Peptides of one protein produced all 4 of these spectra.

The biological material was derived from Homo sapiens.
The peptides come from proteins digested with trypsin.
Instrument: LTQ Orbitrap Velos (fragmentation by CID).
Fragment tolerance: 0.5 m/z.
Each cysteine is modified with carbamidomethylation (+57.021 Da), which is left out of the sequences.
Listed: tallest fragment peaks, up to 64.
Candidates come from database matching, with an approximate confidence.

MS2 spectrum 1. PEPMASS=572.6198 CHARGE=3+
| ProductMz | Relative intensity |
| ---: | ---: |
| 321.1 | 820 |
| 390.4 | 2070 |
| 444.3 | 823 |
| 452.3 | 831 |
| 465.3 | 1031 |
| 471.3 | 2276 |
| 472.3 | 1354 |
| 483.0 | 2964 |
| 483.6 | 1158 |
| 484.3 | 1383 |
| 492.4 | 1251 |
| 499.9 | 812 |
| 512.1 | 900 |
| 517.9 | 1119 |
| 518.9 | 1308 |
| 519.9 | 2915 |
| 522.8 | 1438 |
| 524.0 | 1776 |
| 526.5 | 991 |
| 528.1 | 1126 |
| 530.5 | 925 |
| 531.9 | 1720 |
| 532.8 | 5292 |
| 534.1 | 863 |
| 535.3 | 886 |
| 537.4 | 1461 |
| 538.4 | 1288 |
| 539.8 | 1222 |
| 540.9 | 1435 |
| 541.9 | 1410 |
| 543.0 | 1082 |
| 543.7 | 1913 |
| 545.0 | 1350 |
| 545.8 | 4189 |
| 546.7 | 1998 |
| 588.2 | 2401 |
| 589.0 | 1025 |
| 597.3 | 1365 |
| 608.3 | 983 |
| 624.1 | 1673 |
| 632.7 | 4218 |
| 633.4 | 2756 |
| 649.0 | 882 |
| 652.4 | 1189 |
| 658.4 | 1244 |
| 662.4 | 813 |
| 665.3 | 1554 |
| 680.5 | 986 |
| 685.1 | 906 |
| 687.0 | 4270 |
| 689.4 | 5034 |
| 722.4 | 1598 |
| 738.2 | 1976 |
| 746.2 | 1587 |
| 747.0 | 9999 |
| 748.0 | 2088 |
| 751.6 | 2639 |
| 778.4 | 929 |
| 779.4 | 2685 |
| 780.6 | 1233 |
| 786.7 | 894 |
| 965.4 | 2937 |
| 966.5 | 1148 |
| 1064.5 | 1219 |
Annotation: 390.4 = y8^2 | 452.3 = b4 | 471.3 = y4 | 526.5 = b11^2 | 532.8 = y11^2 | 545.8 = b12-H2O^2 | 597.3 = y12^2 | 608.3 = y5 | 632.7 = y13^2 | 652.4 = b6 | 665.3 = y6 | 689.4 = y14^2 | 722.4 = y7 | 747.0 = y15^2 | 779.4 = y8 | 965.4 = y10 | 966.5 = y10+i | 1064.5 = y11
Leading candidate: SK[+8.0142]DLAEVGEGGGHSQAR[+10.0083]
P(correct): 99%

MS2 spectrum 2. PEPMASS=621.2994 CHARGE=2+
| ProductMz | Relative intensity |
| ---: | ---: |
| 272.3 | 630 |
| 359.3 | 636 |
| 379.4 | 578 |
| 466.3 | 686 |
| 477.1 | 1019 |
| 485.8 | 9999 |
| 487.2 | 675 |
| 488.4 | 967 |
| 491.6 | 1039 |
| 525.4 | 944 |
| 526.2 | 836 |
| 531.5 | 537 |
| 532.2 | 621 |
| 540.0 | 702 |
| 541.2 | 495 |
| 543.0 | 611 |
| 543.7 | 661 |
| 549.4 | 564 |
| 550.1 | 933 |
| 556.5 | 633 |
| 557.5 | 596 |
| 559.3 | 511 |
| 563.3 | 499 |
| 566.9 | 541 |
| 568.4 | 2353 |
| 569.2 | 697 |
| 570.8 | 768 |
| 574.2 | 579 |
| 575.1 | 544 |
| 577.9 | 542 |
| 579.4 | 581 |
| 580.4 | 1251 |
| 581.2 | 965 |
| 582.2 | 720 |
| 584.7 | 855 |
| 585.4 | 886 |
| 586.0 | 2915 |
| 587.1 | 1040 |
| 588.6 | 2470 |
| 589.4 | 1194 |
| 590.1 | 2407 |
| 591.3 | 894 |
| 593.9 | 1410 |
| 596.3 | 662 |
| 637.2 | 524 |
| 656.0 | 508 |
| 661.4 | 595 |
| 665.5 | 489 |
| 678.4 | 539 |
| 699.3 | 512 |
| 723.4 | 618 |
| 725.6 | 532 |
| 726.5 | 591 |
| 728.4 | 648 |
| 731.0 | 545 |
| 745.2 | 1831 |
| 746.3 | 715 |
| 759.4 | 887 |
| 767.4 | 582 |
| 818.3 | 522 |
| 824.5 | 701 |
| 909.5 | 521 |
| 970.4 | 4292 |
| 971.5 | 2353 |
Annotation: 359.3 = y3 | 485.8 = y8^2 | 488.4 = y4 | 550.1 = y9^2 | 586.0 = y10^2 | 728.4 = y6-NH3 | 745.2 = y6 | 746.3 = y6+i | 970.4 = y8 | 971.5 = y8+i
Leading candidate: AAEPQEQEFGK[+8.0142]
P(correct): 99%

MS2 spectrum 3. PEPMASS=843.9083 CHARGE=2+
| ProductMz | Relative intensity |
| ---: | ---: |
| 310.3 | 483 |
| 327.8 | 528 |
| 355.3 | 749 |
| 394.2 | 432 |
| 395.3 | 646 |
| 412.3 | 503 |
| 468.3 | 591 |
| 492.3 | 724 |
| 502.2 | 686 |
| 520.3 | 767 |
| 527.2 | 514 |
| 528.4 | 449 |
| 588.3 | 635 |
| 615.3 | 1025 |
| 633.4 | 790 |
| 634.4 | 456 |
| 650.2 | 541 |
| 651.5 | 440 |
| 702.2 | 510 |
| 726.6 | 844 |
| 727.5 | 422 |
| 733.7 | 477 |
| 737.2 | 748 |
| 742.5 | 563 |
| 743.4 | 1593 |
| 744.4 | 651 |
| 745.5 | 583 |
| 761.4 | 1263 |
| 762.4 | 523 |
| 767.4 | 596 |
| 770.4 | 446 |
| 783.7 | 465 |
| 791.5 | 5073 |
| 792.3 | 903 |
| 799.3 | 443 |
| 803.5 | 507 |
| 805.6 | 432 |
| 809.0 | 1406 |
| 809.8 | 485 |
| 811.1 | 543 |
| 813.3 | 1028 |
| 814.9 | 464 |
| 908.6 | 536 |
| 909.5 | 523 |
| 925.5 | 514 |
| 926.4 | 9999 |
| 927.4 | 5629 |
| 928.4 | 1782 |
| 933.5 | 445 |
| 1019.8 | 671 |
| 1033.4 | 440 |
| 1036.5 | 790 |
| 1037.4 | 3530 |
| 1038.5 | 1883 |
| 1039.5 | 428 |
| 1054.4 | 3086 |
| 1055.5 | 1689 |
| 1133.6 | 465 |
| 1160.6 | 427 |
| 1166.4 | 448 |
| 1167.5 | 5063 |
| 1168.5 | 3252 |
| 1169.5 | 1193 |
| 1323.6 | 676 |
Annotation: 394.2 = y3-H2O | 412.3 = y3 | 492.3 = a5 | 502.2 = b5-H2O | 520.3 = b5 | 527.2 = y4 | 615.3 = b6-H2O | 633.4 = b6 | 742.5 = y6 | 743.4 = b7-H2O | 761.4 = b7 | 762.4 = b7+i | 770.4 = y14^2 | 926.4 = y8 | 927.4 = y8+i | 1036.5 = y9-H2O | 1037.4 = y9-NH3 | 1038.5 = y9-NH3+i | 1054.4 = y9 | 1055.5 = y9+i | 1160.6 = b11 | 1167.5 = y10 | 1168.5 = y10+i | 1323.6 = y12
Leading candidate: FSEGVLQSPSQDQEK[+8.0142]
P(correct): 95%

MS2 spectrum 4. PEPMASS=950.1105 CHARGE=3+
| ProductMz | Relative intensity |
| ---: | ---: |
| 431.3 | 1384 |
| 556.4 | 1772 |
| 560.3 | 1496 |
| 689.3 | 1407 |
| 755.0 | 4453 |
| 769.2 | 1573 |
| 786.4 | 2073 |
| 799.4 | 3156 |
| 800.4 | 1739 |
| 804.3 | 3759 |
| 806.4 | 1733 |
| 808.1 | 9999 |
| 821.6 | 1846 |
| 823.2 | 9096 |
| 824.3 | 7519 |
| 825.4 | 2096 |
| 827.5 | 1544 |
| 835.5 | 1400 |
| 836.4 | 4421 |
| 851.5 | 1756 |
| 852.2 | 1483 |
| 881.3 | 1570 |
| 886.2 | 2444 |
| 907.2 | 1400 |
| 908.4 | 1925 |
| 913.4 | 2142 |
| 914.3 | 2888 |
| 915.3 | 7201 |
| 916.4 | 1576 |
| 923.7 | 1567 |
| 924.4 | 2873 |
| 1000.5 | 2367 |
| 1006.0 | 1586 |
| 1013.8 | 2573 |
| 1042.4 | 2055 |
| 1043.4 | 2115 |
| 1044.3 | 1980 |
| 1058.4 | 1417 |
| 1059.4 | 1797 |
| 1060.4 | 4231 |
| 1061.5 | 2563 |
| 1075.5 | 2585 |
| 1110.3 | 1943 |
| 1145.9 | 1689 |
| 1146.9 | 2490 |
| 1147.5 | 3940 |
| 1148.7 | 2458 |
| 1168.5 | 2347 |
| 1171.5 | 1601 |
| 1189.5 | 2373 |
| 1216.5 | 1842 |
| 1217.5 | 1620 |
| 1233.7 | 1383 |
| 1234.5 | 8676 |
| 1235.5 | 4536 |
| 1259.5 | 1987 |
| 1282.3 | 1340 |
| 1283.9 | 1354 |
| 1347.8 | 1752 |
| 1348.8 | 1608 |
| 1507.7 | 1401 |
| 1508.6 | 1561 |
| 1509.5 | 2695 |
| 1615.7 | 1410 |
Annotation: 431.3 = y3 | 560.3 = y4 | 689.3 = y5 | 769.2 = b7 | 786.4 = b15-H2O^2 | 804.3 = y6 | 808.1 = y13^2 | 851.5 = y14^2 | 914.3 = y7-H2O | 1000.5 = b10 | 1042.4 = y8-H2O | 1043.4 = y8-NH3 | 1060.4 = y8 | 1061.5 = y8+i | 1145.9 = y20^2 | 1147.5 = b11 | 1148.7 = b11+i | 1216.5 = b12-H2O | 1217.5 = b12-H2O+i | 1234.5 = b12 | 1235.5 = b12+i | 1259.5 = y10 | 1347.8 = b24^2
Leading candidate: SFGTR[+10.0083]PLSSGFSPEEAQQQDEEFEK[+8.0142]
P(correct): 99%

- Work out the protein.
  182 kDa tankyrase-1-binding protein (TNKS1BP1, Q9C0C2).